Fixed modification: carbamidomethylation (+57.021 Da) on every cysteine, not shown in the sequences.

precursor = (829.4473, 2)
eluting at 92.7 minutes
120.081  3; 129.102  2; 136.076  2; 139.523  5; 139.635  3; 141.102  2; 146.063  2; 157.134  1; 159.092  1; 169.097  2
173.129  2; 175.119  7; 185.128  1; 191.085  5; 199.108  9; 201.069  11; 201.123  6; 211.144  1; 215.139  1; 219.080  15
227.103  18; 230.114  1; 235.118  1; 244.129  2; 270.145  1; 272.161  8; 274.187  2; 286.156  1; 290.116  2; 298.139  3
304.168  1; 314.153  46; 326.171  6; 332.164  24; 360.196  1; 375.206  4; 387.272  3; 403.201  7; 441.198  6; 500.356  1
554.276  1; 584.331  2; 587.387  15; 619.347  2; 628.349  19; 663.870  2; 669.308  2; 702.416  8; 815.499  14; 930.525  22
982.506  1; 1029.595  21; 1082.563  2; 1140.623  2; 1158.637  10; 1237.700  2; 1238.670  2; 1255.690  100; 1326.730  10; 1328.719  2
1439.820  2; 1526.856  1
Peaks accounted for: {"175.119": "y(1)", "274.187": "y(2)", "387.272": "y(3)", "500.356": "y(4)", "587.387": "y(5)", "702.416": "y(6)", "815.499": "y(7)", "930.525": "y(8)", "1029.595": "y(9)", "1158.637": "y(10)", "1255.690": "y(11)", "628.349": "y(11)++", "1326.730": "y(12)", "663.870": "y(12)++", "1439.820": "y(13)", "1526.856": "y(14)", "219.080": "b(2)", "332.164": "b(3)", "403.201": "b(4)", "1140.623": "y(10)-H2O", "1238.670": "y(11)-NH3", "619.347": "y(11)-H2O++", "201.069": "b(2)-H2O", "314.153": "b(3)-H2O", "191.085": "a(2)", "304.168": "a(3)", "375.206": "a(4)", "141.102": "int. AP-CO", "157.134": "int. LA-CO", "169.097": "int. AP", "173.129": "int. SL-CO", "185.128": "int. LA", "199.108": "int. PE-CO", "201.123": "int. SL", "227.103": "int. PE", "272.161": "int. SLA", "298.139": "int. APE", "326.171": "int. PEV", "441.198": "int. PEVD", "669.308": "int. PEVDLD"}
Peptide candidates:
1. MSLAPEVDLDSLIVR (prob. 99%)
Modified residues: none
Mass error: +2.6 ppm
Intensity explained: 92%
Backbone bonds with an ion: 14 of 14
Precursor neutral mass: 1656.880 Da

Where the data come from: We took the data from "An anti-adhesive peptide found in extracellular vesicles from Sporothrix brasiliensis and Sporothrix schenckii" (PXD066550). The sample originates from Sporothrix sp. Extracellular vesicles were isolated from two sporotrichosis agents, Sporothrix brasiliensis and Sporothrix schenckii, grown on solid medium, and their protein cargo was characterised by label-free proteomics to find shared and species-specific components. Three biological replicates per species were run, mostly in technical duplicate. Proteolytic enzyme: trypsin. Fragmentation: HCD; instrument: Orbitrap Exploris 480.